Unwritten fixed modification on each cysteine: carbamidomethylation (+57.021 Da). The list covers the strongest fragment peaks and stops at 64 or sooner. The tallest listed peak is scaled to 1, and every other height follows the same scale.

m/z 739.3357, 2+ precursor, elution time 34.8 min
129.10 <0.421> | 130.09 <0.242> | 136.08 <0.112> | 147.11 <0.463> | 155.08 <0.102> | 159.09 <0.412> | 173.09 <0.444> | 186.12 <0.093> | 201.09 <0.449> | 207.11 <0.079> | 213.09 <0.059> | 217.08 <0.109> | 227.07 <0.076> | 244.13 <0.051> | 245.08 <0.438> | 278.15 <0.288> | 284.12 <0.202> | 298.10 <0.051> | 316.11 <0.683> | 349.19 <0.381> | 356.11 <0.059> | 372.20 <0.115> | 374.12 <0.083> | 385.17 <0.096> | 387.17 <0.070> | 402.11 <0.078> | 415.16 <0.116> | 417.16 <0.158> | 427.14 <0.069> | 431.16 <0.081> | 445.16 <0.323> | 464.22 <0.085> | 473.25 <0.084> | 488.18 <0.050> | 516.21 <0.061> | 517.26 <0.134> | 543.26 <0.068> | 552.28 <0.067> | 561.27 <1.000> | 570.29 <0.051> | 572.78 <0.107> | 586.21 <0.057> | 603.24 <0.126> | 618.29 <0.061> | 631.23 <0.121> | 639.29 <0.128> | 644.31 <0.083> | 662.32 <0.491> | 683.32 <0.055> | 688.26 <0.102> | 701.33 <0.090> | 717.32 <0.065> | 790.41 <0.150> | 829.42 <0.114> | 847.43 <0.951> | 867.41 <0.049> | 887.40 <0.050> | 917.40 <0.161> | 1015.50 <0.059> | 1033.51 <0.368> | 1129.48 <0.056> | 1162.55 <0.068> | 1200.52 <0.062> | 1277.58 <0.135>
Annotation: y1 +K (147.11), y2 +M (278.15), y3 +A (349.19), y4 +D (464.22), y5 +P (561.27), y6 +T (662.32), y7 +K (790.41), y8 +G (847.43), y9 +W (1033.51), y9 2+ (517.26), y10 +E (1162.55), y11 +D (1277.58), y11 2+ (639.29), b2 +AE (201.09), b3 +D (316.11), b4 +E (445.16), b5 +W (631.23), b6 +G (688.26), b8 +KT (917.40), b10 +PD (1129.48), b11 +A (1200.52), y1-H2O (129.10), y1-NH3 (130.09), y5-H2O (543.26), y6-H2O (644.31), y8-H2O (829.42), y9-H2O (1015.50), y10-H2O 2+ (572.78), b3-H2O (298.10), b4-H2O (427.14), a2 (173.09), a4 (417.16), a5 (603.24), internal GK (186.12), internal PD (213.09), internal ED-CO (217.08), internal ED-H2O (227.07), internal ED (245.08), internal PDA (284.12), internal EDE-H2O (356.11), internal WGK (372.20), internal EDE (374.12), internal TPDA (385.17), internal PDAM (415.16), internal DEW (431.16), internal WGKT (473.25), internal DEWG (488.18), imm. W (159.09)
Best hit: AEDEWGKTPDAMK
ID confidence: firm, 99%
Modifications: none
Calculated mass: 1476.6555 Da
Mass error: +0.9 ppm
Matched intensity: 91%
Source protein: Ferritin light chain (FTL, P02792)
Organism: Homo sapiens
Residues the ladder does not order: A1-E2

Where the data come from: Derived from Homo sapiens. Sample conditions: clinical group: histologically normal; time: fetal; material: liver; extract: basic reversed-phase peptide fractionation; method: basic reversed-phase fractionation, LTQ Orbitrap Elite; fraction: 06. These are HCD spectra.